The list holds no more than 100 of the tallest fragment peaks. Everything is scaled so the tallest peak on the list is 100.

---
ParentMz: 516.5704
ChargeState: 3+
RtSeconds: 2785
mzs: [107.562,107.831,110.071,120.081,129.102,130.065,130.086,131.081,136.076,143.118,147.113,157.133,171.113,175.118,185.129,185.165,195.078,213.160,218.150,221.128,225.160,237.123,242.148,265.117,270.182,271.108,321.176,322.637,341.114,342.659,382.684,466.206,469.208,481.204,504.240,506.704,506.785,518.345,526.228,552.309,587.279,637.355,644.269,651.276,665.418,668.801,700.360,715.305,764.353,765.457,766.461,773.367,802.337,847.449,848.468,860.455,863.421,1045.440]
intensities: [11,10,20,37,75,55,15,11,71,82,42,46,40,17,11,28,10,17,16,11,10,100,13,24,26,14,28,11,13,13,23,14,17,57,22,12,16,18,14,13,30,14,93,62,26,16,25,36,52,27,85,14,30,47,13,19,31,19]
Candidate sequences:
#1 NPYKGWSAYC[+57.0215]SSK | 0.99
Mods: carbamidomethylation on C10 | Chemical formula: C69H98N18O21S | Calculated mass: 1546.6875 Da | Precursor mass error: +1.2 ppm | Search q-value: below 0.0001 | Protein match: Short chain dehydrogenase (BATR1942_13765, A0ABM5M0I0) | Residues: 139-151 | Protein's organism: Bacillus atrophaeus | Order taken from the database: N1-P2, Y3-K4, G5-W6
Marked peaks: {"y1-18": 129.10, "y1-17": 130.09, "Y immonium": 136.08, "y1": 147.11, "b2-17": 195.08, "y3": 321.18, "y5(2+)": 322.64, "y4": 481.20, "y5": 644.27, "y11(2+)": 668.80, "y6": 715.31, "y7": 802.34, "y9": 1045.44}

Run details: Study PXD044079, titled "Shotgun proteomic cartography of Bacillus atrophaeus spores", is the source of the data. Species: Bacillus atrophaeus ATCC 9372. Sample conditions: strain: ATCC 9372; material: spores; extract: SDS-PAGE single band, trypsin digest. The digestion used trypsin. The instrument was Q Exactive HF.